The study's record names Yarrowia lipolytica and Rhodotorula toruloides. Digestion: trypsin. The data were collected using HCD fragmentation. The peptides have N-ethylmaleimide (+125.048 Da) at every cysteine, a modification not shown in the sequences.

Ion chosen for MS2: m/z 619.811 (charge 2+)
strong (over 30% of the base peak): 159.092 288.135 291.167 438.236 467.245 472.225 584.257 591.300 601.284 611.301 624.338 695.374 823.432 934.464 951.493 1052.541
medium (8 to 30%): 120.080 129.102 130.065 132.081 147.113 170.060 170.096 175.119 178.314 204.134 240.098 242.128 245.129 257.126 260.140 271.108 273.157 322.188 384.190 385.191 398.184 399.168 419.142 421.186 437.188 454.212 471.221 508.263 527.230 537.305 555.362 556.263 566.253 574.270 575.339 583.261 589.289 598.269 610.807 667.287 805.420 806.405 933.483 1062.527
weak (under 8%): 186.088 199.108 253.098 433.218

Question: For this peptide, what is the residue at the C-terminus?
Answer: That is lysine (K).

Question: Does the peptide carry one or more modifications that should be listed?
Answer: Negative.

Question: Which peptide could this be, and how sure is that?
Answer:
1. WTQQASVFSGK (prob. 0.99)

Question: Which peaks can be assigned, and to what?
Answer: 159.092: imm(W), 951.493: y9, 695.374: y7, 1052.541: y10, 438.236: y4, 624.338: y6, 823.432: y8, 467.245: y9-H2O++, 291.167: y3, 934.464: y9-NH3, 288.135: b2, 611.301: prec-NH3++, 806.405: y8-NH3, 204.134: y2, 260.140: a2, 527.230: b4-NH3, 398.184: b3-H2O, 537.305: y5, 610.807: prec-H2O++, 147.113: y1, 120.080: imm(F), 273.157: y3-H2O, 129.102: y1-H2O, 933.483: y9-H2O, 399.168: b3-NH3, 257.126: QQ internal, 805.420: y8-H2O, 598.269: b5-NH3

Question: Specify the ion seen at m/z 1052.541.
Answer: m/z 1052.541 is identified as y10, representing the last 10 residues (TQQASVFSGK), charge 1+.